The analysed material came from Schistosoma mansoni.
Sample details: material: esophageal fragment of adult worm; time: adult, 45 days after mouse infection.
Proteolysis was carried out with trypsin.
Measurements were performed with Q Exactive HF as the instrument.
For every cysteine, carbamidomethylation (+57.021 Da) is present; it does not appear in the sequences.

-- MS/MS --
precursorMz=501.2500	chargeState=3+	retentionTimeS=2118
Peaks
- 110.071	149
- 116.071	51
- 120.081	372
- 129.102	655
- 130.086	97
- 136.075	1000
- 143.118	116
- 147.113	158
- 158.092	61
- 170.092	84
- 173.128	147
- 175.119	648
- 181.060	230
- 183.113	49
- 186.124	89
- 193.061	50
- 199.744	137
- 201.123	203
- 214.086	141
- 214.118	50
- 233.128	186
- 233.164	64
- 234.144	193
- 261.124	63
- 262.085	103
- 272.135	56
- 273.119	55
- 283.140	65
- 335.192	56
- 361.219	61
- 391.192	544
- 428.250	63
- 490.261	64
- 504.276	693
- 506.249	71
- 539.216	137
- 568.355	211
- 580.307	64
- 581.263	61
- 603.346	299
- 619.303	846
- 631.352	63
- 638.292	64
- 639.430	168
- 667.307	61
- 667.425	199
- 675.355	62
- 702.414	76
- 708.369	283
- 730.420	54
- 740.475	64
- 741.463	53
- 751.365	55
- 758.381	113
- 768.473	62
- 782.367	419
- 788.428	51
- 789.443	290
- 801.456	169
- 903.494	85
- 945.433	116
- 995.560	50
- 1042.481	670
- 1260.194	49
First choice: EHNSAVIAVSMESK, probability 0.90
Molecular formula: C62H104N18O23S | Bonds covered: 6 of 13 | Order taken from the database: E1-A5, A8-V9, S10-E12
Assignments: Imm-H at 110.07 | y1-H2O+ at 129.10 | y1-NH3+ at 130.09 | y1+ at 147.11 | y2+ at 234.14 | b5+ at 539.22 | y5+ at 581.26 | b6+ at 638.29 | b7+ at 751.37
Apparently also in the isolation window: NM(ox)AKPYYDITDR (3+, m/z 501.57): y1+ at 175.12 | b2+ at 262.09 | y3+ at 391.19 | y4+ at 504.28 | y5+ at 619.30 | y6+ at 782.37 | y7+ at 945.43 | y8+ at 1042.48